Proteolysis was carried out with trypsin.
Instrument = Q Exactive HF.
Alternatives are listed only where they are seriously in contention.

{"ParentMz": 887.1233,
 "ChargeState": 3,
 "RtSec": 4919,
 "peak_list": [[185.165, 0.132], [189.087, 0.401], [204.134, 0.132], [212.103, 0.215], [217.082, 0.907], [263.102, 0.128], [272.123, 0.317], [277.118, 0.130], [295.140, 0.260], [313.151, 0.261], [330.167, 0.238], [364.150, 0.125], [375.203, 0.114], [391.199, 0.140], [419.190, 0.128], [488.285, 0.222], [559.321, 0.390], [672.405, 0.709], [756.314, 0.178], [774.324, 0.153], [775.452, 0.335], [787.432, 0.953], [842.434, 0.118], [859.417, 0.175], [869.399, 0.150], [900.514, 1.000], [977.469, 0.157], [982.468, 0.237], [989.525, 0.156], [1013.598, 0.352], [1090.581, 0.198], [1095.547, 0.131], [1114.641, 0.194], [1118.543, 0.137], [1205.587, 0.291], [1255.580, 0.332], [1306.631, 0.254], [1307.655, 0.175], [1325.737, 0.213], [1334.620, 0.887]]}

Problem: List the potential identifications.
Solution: SEFENTLRVEEPNTLIDLALAER [near certain, 99%]

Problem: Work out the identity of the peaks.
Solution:
a2 189.09
internal-PN 212.10
b2 217.08
internal-EF 277.12
internal-PNT-H2O 295.14
internal-PNT 313.15
b3 364.15
y3 375.20
y4 488.29
y5 559.32
y6 672.41
y7 787.43
y8 900.51
b8 977.47
y9 1013.60
y10 1114.64
b10 1205.59
a11 1306.63
y12 1325.74
b11 1334.62

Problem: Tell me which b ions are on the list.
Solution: b2, b3, b8, b10 and b11.

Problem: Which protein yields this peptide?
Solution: beta-N-acetylhexosaminidase (DPMN_001001, A0A9D4MGY9), residues 811 to 833.